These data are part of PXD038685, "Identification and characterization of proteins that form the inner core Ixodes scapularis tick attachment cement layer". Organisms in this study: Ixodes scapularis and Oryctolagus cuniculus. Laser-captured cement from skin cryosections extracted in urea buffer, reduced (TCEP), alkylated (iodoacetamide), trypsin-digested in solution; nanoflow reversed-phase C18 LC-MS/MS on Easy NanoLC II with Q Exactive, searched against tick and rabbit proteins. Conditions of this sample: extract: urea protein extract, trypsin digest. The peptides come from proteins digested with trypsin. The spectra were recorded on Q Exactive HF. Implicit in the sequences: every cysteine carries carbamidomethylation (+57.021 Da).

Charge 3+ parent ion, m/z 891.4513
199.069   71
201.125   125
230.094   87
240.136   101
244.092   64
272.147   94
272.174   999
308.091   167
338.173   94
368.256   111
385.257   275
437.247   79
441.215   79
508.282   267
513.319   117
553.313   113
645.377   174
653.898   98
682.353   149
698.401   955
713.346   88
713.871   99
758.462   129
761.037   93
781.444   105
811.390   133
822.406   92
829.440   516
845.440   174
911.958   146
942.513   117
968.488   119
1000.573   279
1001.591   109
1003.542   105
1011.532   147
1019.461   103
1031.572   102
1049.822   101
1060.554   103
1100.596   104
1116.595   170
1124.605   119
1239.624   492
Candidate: RDPALEESILDWM[+15.9949]SAIMGQQLPR
Chance of being right: 0.90
Alternatives: RDPALEESILDWMSAIM[+15.9949]GQQLPR (prob. 0.05)
The peaks do not settle the modification site.
Molecular formula: C115H186N32O37S2; Theoretical neutral mass: 2671.3098 Da; Precursor error: +8.3 ppm; Matched intensity: 57%; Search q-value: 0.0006; Observed mass: 2671.332 Da; Residues whose order the peaks leave open: R1-L5, S8-I9, S14-A15, G18-Q19, P22-R23
Ion assignments, assuming the first: [(201.13, "internal-SI"), (272.17, "y2"), (385.26, "y3"), (513.32, "y4"), (553.31, "b5"), (682.35, "b6"), (698.40, "y6"), (713.35, "b12 2+"), (811.39, "b7"), (822.41, "y14-H2O 2+"), (829.44, "y7"), (942.51, "y8"), (1011.53, "b9"), (1100.60, "y10"), (1124.61, "b10"), (1239.62, "b11")]